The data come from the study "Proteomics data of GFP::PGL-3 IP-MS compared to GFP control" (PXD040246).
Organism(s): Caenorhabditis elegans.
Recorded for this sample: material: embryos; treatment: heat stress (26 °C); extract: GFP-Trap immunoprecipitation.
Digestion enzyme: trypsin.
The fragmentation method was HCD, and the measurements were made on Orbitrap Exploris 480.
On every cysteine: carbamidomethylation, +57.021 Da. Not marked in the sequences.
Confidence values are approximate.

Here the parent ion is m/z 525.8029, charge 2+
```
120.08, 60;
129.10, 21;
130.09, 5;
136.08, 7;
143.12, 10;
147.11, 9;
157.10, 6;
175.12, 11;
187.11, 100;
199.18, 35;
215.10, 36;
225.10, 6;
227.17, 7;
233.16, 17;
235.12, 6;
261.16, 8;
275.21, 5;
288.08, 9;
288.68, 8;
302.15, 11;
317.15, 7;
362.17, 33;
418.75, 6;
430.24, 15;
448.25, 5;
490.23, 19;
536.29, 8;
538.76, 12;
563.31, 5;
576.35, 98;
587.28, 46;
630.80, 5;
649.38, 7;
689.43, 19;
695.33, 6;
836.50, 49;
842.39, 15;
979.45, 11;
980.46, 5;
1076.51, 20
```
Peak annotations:
187.11,a2
576.35,y5
120.08,imm(F)
836.50,y7
215.10,b2
362.17,b3
129.10,y1-H2O
689.43,y6
233.16,int FL-CO
430.24,int PGFK
302.15,int PGF
147.11,y1
288.68,y5++
261.16,int FL
418.75,y7++
275.21,y2
130.09,y1-NH3
Sequence: DVFLPGFKK (prob. 0.99)
Theoretical neutral mass: 1049.5910 Da | Bond coverage: 5 of 8 | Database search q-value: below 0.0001 | Neutral mass: 1049.591 Da | Order not shown by the fragments: D1-V2, P5-F7